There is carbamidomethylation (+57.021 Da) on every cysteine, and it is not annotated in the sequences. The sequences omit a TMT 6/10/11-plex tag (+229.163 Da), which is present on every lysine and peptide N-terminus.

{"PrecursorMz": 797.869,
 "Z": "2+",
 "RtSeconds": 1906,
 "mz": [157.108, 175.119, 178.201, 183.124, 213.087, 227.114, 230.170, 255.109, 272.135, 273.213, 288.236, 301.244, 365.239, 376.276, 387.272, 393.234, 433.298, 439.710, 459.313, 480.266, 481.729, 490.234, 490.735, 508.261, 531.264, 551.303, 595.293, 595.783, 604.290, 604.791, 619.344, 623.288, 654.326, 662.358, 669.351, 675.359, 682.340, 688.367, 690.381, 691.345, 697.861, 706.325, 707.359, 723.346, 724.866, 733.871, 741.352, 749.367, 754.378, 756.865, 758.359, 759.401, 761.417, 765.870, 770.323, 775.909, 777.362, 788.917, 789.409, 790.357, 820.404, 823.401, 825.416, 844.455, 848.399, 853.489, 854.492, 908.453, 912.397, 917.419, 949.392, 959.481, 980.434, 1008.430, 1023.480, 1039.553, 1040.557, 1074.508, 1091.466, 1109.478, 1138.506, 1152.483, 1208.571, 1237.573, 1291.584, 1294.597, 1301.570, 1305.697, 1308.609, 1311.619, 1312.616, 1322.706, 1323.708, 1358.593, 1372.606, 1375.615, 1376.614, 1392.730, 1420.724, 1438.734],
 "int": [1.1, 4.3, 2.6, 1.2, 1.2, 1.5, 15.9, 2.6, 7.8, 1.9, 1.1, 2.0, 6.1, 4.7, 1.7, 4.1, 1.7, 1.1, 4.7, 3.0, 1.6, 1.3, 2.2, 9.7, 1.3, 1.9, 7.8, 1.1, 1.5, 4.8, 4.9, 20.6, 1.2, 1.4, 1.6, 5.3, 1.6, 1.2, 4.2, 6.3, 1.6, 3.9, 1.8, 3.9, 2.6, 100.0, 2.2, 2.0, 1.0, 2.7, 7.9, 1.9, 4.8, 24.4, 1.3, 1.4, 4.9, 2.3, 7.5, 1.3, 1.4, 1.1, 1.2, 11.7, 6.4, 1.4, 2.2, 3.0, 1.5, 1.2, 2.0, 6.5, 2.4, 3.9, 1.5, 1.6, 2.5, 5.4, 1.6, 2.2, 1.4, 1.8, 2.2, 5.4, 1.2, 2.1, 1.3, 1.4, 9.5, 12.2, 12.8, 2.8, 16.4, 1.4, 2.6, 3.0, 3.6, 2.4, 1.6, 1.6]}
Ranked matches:
* YDDM[+15.9949]AACM[+15.9949]K (prob. 0.90)
Elemental formula: C60[13C]8H109N13[15N]2O22S3
Calculated mass: 1593.7243 Da
Explained intensity: 30%
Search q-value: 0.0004
Assigned peaks:
mz,ion
230.170,tag ion
365.239,a(1)
376.276,y(1)
393.234,b(1)
459.313,y(2)-CH4SO
480.266,a(2)
508.261,b(2)
595.293,a(3)
619.344,y(3)-CH4SO
623.288,b(3)
690.381,y(4)-CH4SO
706.325,b(4)-CH4SO
754.378,y(4)
761.417,y(5)-CH4SO
765.870,p-CH4SO(2+)
770.323,b(4)
777.362,b(5)-CH4SO
825.416,y(5)
848.399,b(6)-CH4SO
908.453,y(6)-CH4SO
912.397,b(6)
1008.430,b(7)-CH4SO
1023.480,y(7)-CH4SO
1138.506,y(8)-CH4SO

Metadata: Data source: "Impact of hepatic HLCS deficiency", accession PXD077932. Source species: Mus musculus. Recorded for this sample: run type: fraction series; material: liver; genotype: Hlcs floxed; time: 24 h fasted; tmt mix: eGFP-injected control and iCre-injected Hlcs liver knockout; fraction: 19. Enzyme: trypsin. Spectra from Orbitrap Fusion Lumos, fragmentation method HCD.